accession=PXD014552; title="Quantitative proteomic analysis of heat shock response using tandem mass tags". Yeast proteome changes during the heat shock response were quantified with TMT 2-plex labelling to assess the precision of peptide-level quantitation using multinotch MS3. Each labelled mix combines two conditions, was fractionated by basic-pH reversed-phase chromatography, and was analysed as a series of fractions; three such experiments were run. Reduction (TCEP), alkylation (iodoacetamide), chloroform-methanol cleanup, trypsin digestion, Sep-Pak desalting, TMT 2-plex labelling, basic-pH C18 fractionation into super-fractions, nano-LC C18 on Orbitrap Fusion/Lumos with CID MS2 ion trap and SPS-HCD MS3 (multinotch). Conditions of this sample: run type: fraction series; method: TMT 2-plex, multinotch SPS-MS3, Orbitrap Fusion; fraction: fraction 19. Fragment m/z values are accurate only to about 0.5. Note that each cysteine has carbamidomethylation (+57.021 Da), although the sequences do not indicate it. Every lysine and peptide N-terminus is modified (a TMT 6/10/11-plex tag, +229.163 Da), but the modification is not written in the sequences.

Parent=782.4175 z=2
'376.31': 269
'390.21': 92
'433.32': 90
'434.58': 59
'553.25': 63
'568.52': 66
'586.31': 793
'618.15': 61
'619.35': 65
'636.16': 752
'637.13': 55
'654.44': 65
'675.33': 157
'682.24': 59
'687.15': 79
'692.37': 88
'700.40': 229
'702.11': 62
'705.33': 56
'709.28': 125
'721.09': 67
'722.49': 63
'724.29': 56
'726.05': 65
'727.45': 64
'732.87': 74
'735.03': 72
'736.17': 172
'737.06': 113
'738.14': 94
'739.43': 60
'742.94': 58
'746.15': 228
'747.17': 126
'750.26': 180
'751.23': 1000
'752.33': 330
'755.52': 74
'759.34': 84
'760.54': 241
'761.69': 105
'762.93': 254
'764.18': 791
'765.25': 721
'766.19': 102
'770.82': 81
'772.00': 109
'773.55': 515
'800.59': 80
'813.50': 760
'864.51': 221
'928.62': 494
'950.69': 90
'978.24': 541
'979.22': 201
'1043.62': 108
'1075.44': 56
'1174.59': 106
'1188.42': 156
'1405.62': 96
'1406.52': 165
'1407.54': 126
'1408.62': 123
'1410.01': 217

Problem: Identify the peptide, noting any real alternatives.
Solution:
  CMDDLNPLK [0.99]

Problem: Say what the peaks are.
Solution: b4+ 751.23; y3+ 586.31; y5+ 813.50; b3+ 636.16; b6+ 978.24; precursor-H2O++ 773.55; y6+ 928.62; b4+ 13C 752.33; y1+ 376.31; y4+ 700.40; b5+ 864.51; b6+ 13C 979.22; b8+ 1188.42; y7+ 1043.62; y8+ 1174.59; b1+ 390.21; y3-H2O+ 568.52; b3-H2O+ 618.15; b7+ 1075.44; b3+ 13C 637.13

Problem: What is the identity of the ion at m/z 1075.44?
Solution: The ion b7+ gives the peak at m/z 1075.44; it corresponds to the first 7 residues (CMDDLNP), charge 1+.

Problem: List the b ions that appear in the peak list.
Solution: b1, b3, b4, b5, b6, b7 and b8.

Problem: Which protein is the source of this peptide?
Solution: DNA-directed RNA polymerase III subunit RPC1 (RPO31, P04051), residues 218 to 226.